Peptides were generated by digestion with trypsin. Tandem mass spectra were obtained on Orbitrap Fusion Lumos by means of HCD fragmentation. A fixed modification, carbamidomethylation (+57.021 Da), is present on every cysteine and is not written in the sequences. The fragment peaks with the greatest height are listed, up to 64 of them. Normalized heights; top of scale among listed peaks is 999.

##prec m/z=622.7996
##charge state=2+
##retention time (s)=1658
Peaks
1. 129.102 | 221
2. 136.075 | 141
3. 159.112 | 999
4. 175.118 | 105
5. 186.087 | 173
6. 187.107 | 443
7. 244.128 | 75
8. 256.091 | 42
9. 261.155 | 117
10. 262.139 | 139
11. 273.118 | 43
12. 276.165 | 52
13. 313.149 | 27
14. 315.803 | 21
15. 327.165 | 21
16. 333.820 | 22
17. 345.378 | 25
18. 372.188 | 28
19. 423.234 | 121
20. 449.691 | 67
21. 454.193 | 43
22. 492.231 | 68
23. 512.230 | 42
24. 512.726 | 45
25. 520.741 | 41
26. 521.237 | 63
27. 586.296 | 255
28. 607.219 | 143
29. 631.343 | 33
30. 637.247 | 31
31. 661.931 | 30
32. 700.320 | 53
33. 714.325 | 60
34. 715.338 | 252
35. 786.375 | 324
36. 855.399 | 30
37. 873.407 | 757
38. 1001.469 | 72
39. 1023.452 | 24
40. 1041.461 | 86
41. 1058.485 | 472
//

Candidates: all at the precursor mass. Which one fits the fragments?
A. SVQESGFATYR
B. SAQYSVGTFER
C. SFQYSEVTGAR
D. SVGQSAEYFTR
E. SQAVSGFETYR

D
Matched b and y ions: 3 for A, 1 for B, 1 for C, 12 for D and 2 for E.

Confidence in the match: 0.99
Assignments: 136.075 (Imm-Y); 159.112 (a2); 175.118 (y1); 186.087 (int GQ); 187.107 (b2); 244.128 (b3); 273.118 (int GQS); 276.165 (y2); 372.188 (b4); 423.234 (y3); 492.231 (y8-H2O++); 520.741 (y9-H2O++); 521.237 (y9-NH3++); 586.296 (y4); 715.338 (y5); 786.375 (y6); 855.399 (y7-H2O); 873.407 (y7); 1001.469 (y8); 1041.461 (y9-NH3); 1058.485 (y9)